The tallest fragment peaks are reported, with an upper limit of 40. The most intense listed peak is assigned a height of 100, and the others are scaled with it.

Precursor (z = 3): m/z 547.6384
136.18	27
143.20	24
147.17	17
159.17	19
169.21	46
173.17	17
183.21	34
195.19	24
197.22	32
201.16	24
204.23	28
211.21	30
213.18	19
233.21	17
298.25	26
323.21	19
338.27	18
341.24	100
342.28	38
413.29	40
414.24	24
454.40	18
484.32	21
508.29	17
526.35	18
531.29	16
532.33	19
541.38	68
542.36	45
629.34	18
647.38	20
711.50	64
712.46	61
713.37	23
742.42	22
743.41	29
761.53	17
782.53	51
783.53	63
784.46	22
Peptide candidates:
  LPVTDFSVAGISIHGK (0.99)
Mods: none | Formula: C75H121N19O22 | Calculated monoisotopic mass: 1639.8934 Da | Error: +0.0 ppm | Share of listed intensity explained: 39% | Bonds covered: 9 of 15 | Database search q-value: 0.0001 | Protein: Larval-specific very high density lipoprotein precursor (726182, A0A7M6UWP8) | Residues: 915-930 | Stretches of unproven order: L1-P2, V3-D5, F6-V8, G10-I11
Peak assignments:
136.18	27 none
143.20	24 none
147.17	17 y1
159.17	19 none
169.21	46 none
173.17	17 none
183.21	34 a2
195.19	24 none
197.22	32 none
201.16	24 none
204.23	28 y2
211.21	30 b2
213.18	19 none
233.21	17 none
298.25	26 none
323.21	19 y3-H2O
338.27	18 none
341.24	100 y3
342.28	38 none
413.29	40 none
414.24	24 none
454.40	18 y4
484.32	21 none
508.29	17 b5-H2O
526.35	18 b5
531.29	16 none
532.33	19 none
541.38	68 y5
542.36	45 none
629.34	18 none
647.38	20 none
711.50	64 y7
712.46	61 none
713.37	23 none
742.42	22 b7-H2O
743.41	29 none
761.53	17 none
782.53	51 y8
783.53	63 none
784.46	22 none

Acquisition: Organism(s): Apis mellifera. Sample conditions: material: hemocytes; extract: cell-surface tryptic shaving peptides. The enzyme used for digestion was trypsin. Mass spectrometer Orbitrap Exploris 240, fragmentation HCD. Fragment masses are of low resolution, good to about 0.5 m/z.